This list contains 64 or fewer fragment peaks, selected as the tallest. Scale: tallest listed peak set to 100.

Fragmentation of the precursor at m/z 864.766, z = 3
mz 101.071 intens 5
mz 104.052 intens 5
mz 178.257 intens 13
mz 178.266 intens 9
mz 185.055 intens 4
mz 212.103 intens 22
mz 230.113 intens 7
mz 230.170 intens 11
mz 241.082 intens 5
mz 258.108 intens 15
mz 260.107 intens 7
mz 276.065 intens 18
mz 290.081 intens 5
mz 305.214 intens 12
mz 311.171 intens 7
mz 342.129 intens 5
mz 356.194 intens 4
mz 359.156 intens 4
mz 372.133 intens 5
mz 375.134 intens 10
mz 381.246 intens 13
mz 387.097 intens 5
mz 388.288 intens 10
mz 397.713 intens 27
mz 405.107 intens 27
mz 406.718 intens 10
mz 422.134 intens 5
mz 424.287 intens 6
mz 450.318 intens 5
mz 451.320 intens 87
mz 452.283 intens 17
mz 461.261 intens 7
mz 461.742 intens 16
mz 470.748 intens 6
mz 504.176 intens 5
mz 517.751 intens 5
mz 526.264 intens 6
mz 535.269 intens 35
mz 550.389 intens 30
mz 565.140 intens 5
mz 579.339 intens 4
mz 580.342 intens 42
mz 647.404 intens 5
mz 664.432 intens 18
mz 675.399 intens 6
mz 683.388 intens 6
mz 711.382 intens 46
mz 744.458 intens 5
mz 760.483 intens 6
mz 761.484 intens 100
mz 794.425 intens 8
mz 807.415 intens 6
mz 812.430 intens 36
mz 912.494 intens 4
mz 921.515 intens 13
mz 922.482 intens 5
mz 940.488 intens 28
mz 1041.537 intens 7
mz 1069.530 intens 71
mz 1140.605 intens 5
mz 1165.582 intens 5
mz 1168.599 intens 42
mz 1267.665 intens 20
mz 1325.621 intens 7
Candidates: {"(+304.21)-FQMTQEVVC(+57.02)DEC(+57.02)PNVK(+304.21)": "99%"}
Modifications: a TMTpro tag on the N-terminus, carbamidomethylation on C9, carbamidomethylation on C12 and a TMTpro tag on K16
Chemical formula: C98[13C]14H180N24[15N]4O35S3
Calculated monoisotopic mass: 2591.2679 Da
Intensity explained: 80%
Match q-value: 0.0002
Protein: DnaJ homolog subfamily B member 11 (Dnajb11, Q99KV1)
Taxon: Mus musculus
Neutral mass: 2591.276 Da
Residues the ladder does not order: D10-E11
Assignments:
mz 101.071 intens 5 (imm. Q)
mz 104.052 intens 5 (imm. M)
mz 178.257 intens 13 (none)
mz 178.266 intens 9 (none)
mz 185.055 intens 4 (none)
mz 212.103 intens 22 (internal-PN)
mz 230.113 intens 7 (internal-TQ)
mz 230.170 intens 11 (none)
mz 241.082 intens 5 (none)
mz 258.108 intens 15 (internal-QE)
mz 260.107 intens 7 (internal-QM)
mz 276.065 intens 18 (internal-C(+57.02)D)
mz 290.081 intens 5 (internal-EC(+57.02))
mz 305.214 intens 12 (tag ion)
mz 311.171 intens 7 (internal-PNV)
mz 342.129 intens 5 (none)
mz 356.194 intens 4 (none)
mz 359.156 intens 4 (internal-TQE)
mz 372.133 intens 5 (internal-C(+57.02)PN)
mz 375.134 intens 10 (internal-VC(+57.02)D)
mz 381.246 intens 13 (y4(2+))
mz 387.097 intens 5 (internal-C(+57.02)DE-H2O)
mz 388.288 intens 10 (none)
mz 397.713 intens 27 (none)
mz 405.107 intens 27 (internal-C(+57.02)DE)
mz 406.718 intens 10 (none)
mz 422.134 intens 5 (none)
mz 424.287 intens 6 (a1)
mz 450.318 intens 5 (none)
mz 451.320 intens 87 (y1)
mz 452.283 intens 17 (b1)
mz 461.261 intens 7 (y5(2+))
mz 461.742 intens 16 (none)
mz 470.748 intens 6 (none)
mz 504.176 intens 5 (internal-VC(+57.02)DE)
mz 517.751 intens 5 (none)
mz 526.264 intens 6 (none)
mz 535.269 intens 35 (none)
mz 550.389 intens 30 (y2)
mz 565.140 intens 5 (internal-C(+57.02)DEC(+57.02))
mz 579.339 intens 4 (none)
mz 580.342 intens 42 (b2)
mz 647.404 intens 5 (y3-NH3)
mz 664.432 intens 18 (y3)
mz 675.399 intens 6 (none)
mz 683.388 intens 6 (a3)
mz 711.382 intens 46 (b3)
mz 744.458 intens 5 (y4-NH3)
mz 760.483 intens 6 (none)
mz 761.484 intens 100 (y4)
mz 794.425 intens 8 (b4-H2O)
mz 807.415 intens 6 (none)
mz 812.430 intens 36 (b4)
mz 912.494 intens 4 (a5)
mz 921.515 intens 13 (y5)
mz 922.482 intens 5 (b5-H2O)
mz 940.488 intens 28 (b5)
mz 1041.537 intens 7 (a6)
mz 1069.530 intens 71 (b6)
mz 1140.605 intens 5 (a7)
mz 1165.582 intens 5 (y7)
mz 1168.599 intens 42 (b7)
mz 1267.665 intens 20 (b8)
mz 1325.621 intens 7 (y8)

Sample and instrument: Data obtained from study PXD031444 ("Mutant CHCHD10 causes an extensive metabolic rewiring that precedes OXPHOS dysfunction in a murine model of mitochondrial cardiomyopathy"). The sample was obtained from Mus musculus. Experimental condition: material: heart. enzyme=trypsin. MS2 spectra: HCD, acquired on Orbitrap Fusion Lumos.